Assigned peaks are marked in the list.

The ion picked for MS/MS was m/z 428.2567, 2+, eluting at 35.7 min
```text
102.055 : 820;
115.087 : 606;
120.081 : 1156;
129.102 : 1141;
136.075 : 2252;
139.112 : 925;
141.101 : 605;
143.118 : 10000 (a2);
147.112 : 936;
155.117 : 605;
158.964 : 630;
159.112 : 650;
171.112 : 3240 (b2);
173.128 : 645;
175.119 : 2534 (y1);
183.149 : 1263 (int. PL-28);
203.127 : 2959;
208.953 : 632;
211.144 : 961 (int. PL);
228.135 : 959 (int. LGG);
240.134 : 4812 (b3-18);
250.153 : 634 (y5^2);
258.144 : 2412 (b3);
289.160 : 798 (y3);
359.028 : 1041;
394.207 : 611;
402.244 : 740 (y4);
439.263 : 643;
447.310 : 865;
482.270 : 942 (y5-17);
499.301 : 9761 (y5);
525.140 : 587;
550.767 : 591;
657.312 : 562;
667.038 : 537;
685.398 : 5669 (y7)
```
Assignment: AVSVPLGGR 99%
Modifications: none | Theoretical neutral mass: 854.4974 Da | Error: +1.7 ppm | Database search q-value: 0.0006 | Protein's organism: Homo sapiens | Precursor neutral mass: 854.499 Da | Order not fixed by the main ion series: A1-V2

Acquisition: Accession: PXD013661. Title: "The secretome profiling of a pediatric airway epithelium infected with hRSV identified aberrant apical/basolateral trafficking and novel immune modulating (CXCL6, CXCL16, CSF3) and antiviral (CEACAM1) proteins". Organism(s): Homo sapiens. Experimental condition: material: well-differentiated pediatric bronchial epithelial cell culture secretome; time: 96 hours post-infection. Proteolysis: trypsin. Instrument used: Q Exactive. Fragmentation used: HCD.